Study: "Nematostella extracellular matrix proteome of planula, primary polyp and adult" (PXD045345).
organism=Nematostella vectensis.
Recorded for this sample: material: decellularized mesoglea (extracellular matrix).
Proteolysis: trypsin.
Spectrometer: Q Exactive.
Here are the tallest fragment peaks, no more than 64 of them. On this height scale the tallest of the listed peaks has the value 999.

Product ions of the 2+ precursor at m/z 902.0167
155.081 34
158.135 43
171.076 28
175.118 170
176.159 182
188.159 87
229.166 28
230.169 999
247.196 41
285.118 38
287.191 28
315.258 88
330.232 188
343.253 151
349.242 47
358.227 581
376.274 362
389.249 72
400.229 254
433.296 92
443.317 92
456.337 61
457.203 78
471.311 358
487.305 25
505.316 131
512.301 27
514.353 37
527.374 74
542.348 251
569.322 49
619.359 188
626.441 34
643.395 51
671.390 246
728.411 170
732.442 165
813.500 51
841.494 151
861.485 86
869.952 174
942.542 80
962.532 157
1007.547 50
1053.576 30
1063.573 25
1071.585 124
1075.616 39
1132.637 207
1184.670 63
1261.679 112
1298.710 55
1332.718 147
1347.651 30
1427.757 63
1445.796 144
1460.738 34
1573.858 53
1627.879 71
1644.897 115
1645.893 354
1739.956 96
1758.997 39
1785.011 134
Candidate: [TMT6plex]-QLAEGLTELNEK[TMT6plex], confident
Modified residues: a TMT 6/10/11-plex tag on the N-terminus and a TMT 6/10/11-plex tag on K12
Error: -0.2 ppm
Source protein: Uncharacterized protein (NEMVEDRAFT_v1g243995, A7SAL8)
Protein positions: 158-169
Species: Nematostella vectensis
Observed mass: 1802.019 Da
Fragment matches:
155.081 34 n/a
158.135 43 n/a
171.076 28 n/a
175.118 170 n/a
176.159 182 n/a
188.159 87 n/a
229.166 28 n/a
230.169 999 intact tag
247.196 41 n/a
285.118 38 n/a
287.191 28 n/a
315.258 88 n/a
330.232 188 a1
343.253 151 n/a
349.242 47 n/a
358.227 581 b1
376.274 362 y1
389.249 72 n/a
400.229 254 n/a
433.296 92 n/a
443.317 92 a2
456.337 61 n/a
457.203 78 n/a
471.311 358 b2
487.305 25 y2-18
505.316 131 y2
512.301 27 n/a
514.353 37 a3
527.374 74 n/a
542.348 251 b3
569.322 49 n/a
619.359 188 y3
626.441 34 n/a
643.395 51 a4
671.390 246 b4
728.411 170 b5
732.442 165 y4
813.500 51 a6
841.494 151 b6
861.485 86 y5
869.952 174 n/a
942.542 80 b7
962.532 157 y6
1007.547 50 n/a
1053.576 30 b8-18
1063.573 25 n/a
1071.585 124 b8
1075.616 39 y7
1132.637 207 y8
1184.670 63 b9
1261.679 112 y9
1298.710 55 b10
1332.718 147 y10
1347.651 30 n/a
1427.757 63 b11
1445.796 144 y11
1460.738 34 n/a
1573.858 53 n/a
1627.879 71 n/a
1644.897 115 n/a
1645.893 354 n/a
1739.956 96 n/a
1758.997 39 n/a
1785.011 134 n/a